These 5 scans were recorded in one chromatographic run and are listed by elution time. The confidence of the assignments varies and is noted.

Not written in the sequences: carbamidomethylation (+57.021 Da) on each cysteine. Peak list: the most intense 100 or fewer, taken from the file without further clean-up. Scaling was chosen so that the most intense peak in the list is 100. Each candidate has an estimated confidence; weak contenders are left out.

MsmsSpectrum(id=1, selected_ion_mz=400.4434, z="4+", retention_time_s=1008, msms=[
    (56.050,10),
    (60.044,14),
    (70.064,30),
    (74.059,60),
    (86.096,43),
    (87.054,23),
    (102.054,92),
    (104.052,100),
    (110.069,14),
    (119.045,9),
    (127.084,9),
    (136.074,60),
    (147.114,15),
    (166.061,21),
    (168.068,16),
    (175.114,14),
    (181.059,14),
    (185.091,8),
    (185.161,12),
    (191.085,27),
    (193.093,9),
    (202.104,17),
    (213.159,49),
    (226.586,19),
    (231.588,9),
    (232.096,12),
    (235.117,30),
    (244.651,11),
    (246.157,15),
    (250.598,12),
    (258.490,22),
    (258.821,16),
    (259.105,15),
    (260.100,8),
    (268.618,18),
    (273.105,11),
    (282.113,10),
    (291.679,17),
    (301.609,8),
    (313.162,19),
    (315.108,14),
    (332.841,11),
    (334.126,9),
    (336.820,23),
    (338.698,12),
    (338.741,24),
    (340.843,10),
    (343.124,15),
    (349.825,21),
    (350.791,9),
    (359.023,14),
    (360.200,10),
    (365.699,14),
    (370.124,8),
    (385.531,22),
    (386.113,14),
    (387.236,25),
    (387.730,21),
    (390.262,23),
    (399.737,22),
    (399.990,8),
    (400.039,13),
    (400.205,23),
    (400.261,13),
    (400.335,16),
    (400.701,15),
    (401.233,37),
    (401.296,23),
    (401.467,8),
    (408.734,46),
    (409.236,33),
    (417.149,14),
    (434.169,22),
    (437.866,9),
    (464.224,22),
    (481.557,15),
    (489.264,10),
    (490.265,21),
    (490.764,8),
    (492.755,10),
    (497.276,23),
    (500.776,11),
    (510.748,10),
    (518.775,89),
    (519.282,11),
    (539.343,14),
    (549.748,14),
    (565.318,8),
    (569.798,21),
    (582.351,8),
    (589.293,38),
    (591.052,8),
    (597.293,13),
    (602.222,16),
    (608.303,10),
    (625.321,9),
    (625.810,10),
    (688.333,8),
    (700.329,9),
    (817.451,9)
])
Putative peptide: MSNETGYPHHK[Carbamyl]VR
Est. probability: 40%
Annotated peaks: 582.35 y4 | 291.68 y4(2+) | 360.20 y5(2+) | 408.73 y6(2+) | 490.27 y7(2+) | 518.78 y8(2+) | 565.32 y4-NH3 | 625.32 y10-NH3(2+) | 315.11 b3-H2O | 602.22 b6-H2O | 191.09 a2 | 60.04 S immonium | 70.06 P immonium | 87.05 N immonium | 102.05 E immonium | 104.05 M immonium | 110.07 H immonium | 136.07 Y immonium | 409.24 y6(2+) iso1 | 490.76 y7(2+) iso1 | 519.28 y8(2+) iso1

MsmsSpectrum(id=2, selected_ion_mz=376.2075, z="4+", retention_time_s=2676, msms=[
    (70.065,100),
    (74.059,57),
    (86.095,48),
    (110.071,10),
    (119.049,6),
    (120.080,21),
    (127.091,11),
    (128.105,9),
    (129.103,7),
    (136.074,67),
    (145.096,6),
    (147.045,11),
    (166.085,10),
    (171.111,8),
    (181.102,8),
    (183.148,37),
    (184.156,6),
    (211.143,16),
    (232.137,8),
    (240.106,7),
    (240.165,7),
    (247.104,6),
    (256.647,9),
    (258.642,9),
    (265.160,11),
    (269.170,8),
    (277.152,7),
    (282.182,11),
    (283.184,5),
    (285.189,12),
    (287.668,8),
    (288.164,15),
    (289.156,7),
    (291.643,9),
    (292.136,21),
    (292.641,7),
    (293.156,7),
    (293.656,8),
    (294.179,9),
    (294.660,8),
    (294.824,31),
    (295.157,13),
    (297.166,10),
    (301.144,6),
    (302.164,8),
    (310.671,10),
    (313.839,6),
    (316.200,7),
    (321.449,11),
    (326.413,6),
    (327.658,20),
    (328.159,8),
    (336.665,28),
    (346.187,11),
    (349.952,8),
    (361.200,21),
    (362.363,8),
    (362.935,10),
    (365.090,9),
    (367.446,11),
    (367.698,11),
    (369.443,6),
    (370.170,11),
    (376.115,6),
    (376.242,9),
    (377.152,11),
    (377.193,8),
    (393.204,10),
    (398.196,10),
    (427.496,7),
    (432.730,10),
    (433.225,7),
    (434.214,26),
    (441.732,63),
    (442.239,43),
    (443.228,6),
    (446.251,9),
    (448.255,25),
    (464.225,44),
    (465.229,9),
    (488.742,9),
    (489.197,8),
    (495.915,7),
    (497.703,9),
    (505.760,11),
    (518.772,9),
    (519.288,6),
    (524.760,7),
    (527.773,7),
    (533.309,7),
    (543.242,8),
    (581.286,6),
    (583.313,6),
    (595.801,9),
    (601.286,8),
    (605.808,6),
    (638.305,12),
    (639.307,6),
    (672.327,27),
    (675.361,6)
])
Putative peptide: YIK[Carbamyl]ATPIAHTMGR
Est. probability: 80%
Could also be: [Carbamyl]-YIKATPIAHTMGR (confidence 10%)
The peaks do not settle the modification site.
Annotated peaks, taking the likeliest candidate: 232.14 y2 | 464.23 y4 | 601.29 y5 | 301.14 y5(2+) | 672.33 y6 | 336.67 y6(2+) | 393.20 y7(2+) | 441.73 y8(2+) | 294.82 y8(3+) | 527.77 y10(2+) | 277.15 b2 | 448.26 b3 | 519.29 b4 | 310.67 b5(2+) | 443.23 b12(3+) | 292.14 y5-H2O(2+) | 327.66 y6-H2O(2+) | 432.73 y8-H2O(2+) | 433.23 y8-NH3(2+) | 518.77 y10-H2O(2+) | 302.16 b5-NH3(2+) | 183.15 internal-PI-CO | 211.14 internal-PI | 282.18 internal-PIA | 285.19 internal-IK[Carbamyl] | 70.07 P immonium | 74.06 T immonium | 86.10 L/I immonium | 110.07 H immonium | 136.07 Y immonium | 295.16 y8(3+) iso1 | 328.16 y6-H2O(2+) iso1 | 465.23 y4 iso1

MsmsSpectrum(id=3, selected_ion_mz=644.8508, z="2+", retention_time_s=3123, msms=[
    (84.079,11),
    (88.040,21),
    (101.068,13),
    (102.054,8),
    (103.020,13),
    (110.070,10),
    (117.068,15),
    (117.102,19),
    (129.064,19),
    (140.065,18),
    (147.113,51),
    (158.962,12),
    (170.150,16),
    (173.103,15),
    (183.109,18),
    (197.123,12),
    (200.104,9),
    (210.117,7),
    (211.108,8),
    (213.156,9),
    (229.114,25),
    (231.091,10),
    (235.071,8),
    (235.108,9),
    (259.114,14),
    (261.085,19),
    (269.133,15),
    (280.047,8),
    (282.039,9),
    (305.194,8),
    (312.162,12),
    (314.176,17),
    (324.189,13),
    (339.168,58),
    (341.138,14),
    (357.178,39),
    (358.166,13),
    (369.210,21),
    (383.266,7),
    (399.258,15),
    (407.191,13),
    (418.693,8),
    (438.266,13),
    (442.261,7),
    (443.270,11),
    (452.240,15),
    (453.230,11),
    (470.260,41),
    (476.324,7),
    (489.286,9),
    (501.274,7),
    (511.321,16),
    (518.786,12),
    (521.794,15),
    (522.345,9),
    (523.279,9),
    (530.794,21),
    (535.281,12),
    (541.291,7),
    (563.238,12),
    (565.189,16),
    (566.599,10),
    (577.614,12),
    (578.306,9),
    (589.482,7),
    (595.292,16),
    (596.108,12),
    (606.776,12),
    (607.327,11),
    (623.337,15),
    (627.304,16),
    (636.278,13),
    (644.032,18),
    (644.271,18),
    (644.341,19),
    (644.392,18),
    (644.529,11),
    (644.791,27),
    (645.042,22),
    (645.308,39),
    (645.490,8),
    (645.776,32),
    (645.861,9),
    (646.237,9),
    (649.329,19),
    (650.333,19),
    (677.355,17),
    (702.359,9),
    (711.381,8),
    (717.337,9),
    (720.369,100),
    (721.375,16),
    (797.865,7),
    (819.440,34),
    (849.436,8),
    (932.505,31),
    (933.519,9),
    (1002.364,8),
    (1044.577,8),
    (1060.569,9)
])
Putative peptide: EVQLVAAK[Carbamyl]MEK
Est. probability: 85%
Precursor error: +1.1 ppm
Annotated peaks: 147.11 y1 | 407.19 y3 | 578.31 y4 | 649.33 y5 | 720.37 y6 | 819.44 y7 | 932.51 y8 | 1060.57 y9 | 530.79 y9(2+) | 229.11 b2 | 357.18 b3 | 470.26 b4 | 702.36 y6-H2O | 521.79 y9-H2O(2+) | 211.11 b2-H2O | 339.17 b3-H2O | 453.23 b4-NH3 | 623.34 b6-NH3 | 102.05 a1 | 721.38 y6 iso1

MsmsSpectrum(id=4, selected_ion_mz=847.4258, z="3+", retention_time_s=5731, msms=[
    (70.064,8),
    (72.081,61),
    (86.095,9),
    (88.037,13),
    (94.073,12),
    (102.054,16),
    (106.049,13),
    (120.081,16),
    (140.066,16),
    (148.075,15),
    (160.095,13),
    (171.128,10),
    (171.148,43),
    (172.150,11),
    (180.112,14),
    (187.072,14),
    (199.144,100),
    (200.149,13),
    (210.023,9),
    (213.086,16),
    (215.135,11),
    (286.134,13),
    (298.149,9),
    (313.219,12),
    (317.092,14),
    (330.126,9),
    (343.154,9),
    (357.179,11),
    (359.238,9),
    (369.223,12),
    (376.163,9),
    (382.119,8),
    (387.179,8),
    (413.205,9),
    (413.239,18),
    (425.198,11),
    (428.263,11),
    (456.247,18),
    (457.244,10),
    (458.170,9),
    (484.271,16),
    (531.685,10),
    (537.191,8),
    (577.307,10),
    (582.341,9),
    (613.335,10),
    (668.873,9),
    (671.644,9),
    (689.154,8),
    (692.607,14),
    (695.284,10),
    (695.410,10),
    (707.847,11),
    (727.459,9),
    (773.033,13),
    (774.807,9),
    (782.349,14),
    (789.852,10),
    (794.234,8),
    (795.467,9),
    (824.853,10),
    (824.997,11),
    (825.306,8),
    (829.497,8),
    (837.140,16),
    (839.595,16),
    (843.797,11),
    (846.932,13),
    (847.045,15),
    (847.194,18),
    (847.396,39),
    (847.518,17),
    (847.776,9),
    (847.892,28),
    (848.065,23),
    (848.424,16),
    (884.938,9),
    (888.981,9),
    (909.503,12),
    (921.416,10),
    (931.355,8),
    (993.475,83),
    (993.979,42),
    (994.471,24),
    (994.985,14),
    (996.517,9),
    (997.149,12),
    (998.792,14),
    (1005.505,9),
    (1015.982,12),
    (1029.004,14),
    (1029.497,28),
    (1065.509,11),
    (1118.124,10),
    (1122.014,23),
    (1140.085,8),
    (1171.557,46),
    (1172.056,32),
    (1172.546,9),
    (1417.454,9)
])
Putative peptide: VVVDAAPADDEVAEEVDVLVNPPR plus a sodium ion in place of a proton (+21.982 Da), site not determined
Est. probability: 40%
Annotated peaks: 369.22 y3 | 582.34 y5 | 695.41 y6 | 909.50 y8 | 993.48 y18(2+) | 1029.00 y19(2+) | 1122.01 y21(2+) | 1171.56 y22(2+) | 199.14 b2 | 413.24 b4 | 484.27 b5 | 171.15 a2 | 357.18 internal-VDAA | 70.06 P immonium | 72.08 V immonium | 86.10 L/I immonium | 102.05 E immonium | 172.15 a2 iso1 | 200.15 b2 iso1 | 993.98 y18(2+) iso1 | 1029.50 y19(2+) iso1 | 1172.06 y22(2+) iso1

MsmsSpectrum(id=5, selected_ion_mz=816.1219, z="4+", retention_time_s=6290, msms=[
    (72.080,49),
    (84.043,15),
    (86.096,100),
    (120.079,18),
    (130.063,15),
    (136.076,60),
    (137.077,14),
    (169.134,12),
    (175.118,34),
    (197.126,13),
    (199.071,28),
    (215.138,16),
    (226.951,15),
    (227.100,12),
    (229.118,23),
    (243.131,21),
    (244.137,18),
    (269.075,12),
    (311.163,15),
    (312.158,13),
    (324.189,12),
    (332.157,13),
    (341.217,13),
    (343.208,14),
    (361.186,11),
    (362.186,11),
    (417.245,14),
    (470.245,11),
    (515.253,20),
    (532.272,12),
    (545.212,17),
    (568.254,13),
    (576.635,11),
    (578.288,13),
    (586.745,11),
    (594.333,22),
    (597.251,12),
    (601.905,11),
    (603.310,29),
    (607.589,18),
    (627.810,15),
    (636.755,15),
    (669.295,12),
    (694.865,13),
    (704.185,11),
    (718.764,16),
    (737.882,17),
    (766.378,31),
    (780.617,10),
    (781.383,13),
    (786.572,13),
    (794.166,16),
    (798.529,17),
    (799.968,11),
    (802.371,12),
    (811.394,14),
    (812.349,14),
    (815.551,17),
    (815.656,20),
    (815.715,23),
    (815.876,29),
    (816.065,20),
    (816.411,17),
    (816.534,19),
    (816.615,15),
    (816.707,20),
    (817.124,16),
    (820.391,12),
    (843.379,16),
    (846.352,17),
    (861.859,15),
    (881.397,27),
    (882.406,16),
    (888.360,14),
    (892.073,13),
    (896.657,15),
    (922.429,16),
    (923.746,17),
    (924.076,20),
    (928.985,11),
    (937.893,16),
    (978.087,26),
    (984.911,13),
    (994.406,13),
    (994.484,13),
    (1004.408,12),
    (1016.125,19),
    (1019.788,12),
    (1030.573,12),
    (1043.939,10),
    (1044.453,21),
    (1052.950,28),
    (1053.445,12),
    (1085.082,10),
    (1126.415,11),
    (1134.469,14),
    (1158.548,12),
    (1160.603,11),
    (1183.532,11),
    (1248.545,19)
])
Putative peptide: ESLYNQANQIAHDEAPWVYLDYADELR and a potassium ion in place of a proton (+37.956 Da), position not fixed by the fragments
Est. probability: 40%
Annotated peaks: 175.12 y1 | 417.25 y3 | 532.27 y4 | 603.31 y5 | 766.38 y6 | 881.40 y7 | 994.48 y8 | 923.75 y23(3+) | 861.86 b15(2+) | 1052.95 b18(2+) | 1248.55 b21(2+) | 199.07 b2-H2O | 312.16 b3-H2O | 1044.45 b18-NH3(2+) | 72.08 V immonium | 84.04 E-H2O immonium | 86.10 L/I immonium | 136.08 Y immonium | 882.41 y7 iso1 | 924.08 y23(3+) iso1 | 1053.45 b18(2+) iso1

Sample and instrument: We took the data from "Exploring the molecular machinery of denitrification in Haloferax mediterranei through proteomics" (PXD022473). Material from Haloferax mediterranei ATCC 33500 was analysed. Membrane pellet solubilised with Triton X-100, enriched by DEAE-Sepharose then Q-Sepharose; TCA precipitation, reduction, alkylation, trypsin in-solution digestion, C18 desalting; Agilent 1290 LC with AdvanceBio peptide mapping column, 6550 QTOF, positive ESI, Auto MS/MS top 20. Sample conditions: strain: R-4 (ATCC 33500); material: membrane fraction (detergent micelles); genotype: wild type; treatment: anaerobic with 50 mM nitrate (denitrifying); time: 6 days anaerobic incubation; medium: 20% salt water with 0.5% yeast extract; extract: Triton X-100 solubilised membrane proteins; method: reversed-phase peptide LC, positive ESI QTOF, Auto MS/MS. Enzyme used for proteolysis: trypsin. Fragmented by CID.